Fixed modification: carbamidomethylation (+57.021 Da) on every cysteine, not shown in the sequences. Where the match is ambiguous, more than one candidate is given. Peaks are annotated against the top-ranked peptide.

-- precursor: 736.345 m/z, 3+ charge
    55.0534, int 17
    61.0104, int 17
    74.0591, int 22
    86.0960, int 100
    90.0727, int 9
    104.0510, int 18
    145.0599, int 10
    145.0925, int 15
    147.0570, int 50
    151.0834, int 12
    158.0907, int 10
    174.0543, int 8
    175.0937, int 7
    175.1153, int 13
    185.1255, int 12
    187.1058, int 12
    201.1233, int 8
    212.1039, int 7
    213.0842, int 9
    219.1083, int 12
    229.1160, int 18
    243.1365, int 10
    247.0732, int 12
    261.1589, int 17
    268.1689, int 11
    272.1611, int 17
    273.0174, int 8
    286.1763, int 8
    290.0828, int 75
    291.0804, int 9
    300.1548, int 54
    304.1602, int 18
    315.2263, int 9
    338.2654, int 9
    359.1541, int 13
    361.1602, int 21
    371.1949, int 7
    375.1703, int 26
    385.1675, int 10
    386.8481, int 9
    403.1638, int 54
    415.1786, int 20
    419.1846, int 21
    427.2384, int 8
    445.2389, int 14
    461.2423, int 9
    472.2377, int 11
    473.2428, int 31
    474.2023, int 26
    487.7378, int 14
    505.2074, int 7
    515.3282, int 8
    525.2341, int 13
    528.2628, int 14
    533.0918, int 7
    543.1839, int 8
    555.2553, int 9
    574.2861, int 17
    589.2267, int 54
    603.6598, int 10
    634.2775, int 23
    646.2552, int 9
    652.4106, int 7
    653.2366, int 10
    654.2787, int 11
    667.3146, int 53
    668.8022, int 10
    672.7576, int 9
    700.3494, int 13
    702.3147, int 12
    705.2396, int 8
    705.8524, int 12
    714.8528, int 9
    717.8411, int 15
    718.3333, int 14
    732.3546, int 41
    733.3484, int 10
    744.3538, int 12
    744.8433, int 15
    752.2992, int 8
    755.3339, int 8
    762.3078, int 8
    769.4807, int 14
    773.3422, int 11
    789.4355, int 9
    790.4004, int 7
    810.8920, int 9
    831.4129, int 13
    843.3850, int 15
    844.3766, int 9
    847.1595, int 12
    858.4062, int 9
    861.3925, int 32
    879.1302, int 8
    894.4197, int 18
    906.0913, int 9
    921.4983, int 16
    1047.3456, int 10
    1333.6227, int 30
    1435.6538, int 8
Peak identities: 74.0591 -> Imm-T | 86.0960 -> Imm-L/I | 104.0510 -> Imm-M | 147.0570 -> a1 | 158.0907 -> y1-NH3 | 201.1233 -> DI-CO internal | 213.0842 -> PD internal | 229.1160 -> DI internal | 261.1589 -> FI internal | 286.1763 -> IAT internal | 290.0828 -> b2 | 300.1548 -> DIA internal | 304.1602 -> y2 | 375.1703 -> a3 | 385.1675 -> ATPD internal | 403.1638 -> b3 | 415.1786 -> DIAD internal | 419.1846 -> y3 | 474.2023 -> b4 | 487.7378 -> y8++ | 589.2267 -> b5 | 667.3146 -> y11++ | 702.3147 -> b6 | 717.8411 -> y12++ | 732.3546 -> y6 | 744.3538 -> y13-H2O++ | 744.8433 -> y13-NH3++ | 755.3339 -> b7-H2O | 773.3422 -> b7 | 843.3850 -> y7-H2O | 844.3766 -> y7-NH3 | 858.4062 -> y15-H2O++ | 861.3925 -> y7 | 894.4197 -> y16-NH3++ | 1333.6227 -> y11
Possible identities: {"[Carbamyl]-MDIADIATPDFIEVDVDER": "probable, 90%"}
Elemental formula: C94H147N23O36S
Monoisotopic mass: 2206.0100 Da
Matched intensity: 56%
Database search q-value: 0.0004
Protein: CBS domain-containing protein (cbs, I3R769)
Organism: Haloferax mediterranei
Measured neutral mass: 2206.013 Da
Order taken from the database: M1-D2, P9-F11, V14-V16, E18-R19

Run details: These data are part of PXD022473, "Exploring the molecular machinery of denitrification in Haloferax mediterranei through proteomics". Sample species: Haloferax mediterranei ATCC 33500. Experimental condition: strain: R-4 (ATCC 33500); material: membrane fraction (detergent micelles); genotype: wild type; treatment: anaerobic with 50 mM nitrate (denitrifying); time: 6 days anaerobic incubation; medium: 20% salt water with 0.5% yeast extract; extract: Triton X-100 solubilised membrane proteins; method: reversed-phase peptide LC, positive ESI QTOF, Auto MS/MS. The peptides result from digestion with trypsin. The technique used to fragment the peptides was CID.